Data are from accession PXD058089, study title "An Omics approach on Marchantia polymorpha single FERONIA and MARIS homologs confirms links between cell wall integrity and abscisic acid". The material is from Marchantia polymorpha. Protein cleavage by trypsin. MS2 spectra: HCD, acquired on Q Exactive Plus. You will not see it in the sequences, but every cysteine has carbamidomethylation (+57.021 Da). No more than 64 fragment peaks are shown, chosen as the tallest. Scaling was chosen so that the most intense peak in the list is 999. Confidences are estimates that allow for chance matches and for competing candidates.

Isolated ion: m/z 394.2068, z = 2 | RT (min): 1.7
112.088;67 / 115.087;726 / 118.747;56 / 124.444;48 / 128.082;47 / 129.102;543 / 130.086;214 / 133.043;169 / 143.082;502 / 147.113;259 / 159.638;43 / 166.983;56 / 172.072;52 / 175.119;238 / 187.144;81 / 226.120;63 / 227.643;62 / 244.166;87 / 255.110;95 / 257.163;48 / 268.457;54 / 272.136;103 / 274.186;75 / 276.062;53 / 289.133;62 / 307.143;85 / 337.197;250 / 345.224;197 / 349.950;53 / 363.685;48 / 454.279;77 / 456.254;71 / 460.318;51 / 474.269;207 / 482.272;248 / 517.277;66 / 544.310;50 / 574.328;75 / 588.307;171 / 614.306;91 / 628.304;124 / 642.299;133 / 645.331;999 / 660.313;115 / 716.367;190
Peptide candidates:
* AAGNEAVR [confident]
Chemical formula: C31H54N12O12 | Monoisotopic mass: 786.3984 Da | Error: +0.8 ppm | Matched intensity: 52% | Bonds covered: 7 of 7 | Protein: Metallo-beta-lactamase domain-containing protein (AXG93_3960s1260, A0A176VJW4) | Protein's organism: Marchantia polymorpha | Observed mass: 786.399 Da | Order taken from the database: none
Interpreted peaks: imm R-NH3 at 112.09 | a2 at 115.09 | b2 at 143.08 | internal GN at 172.07 | y1 at 175.12 | y2-NH3 at 257.16 | y2 at 274.19 | y3 at 345.22 | y4-H2O at 456.25 | y4 at 474.27 | y5 at 588.31 | y6-NH3 at 628.30 | y6 at 645.33 | y7 at 716.37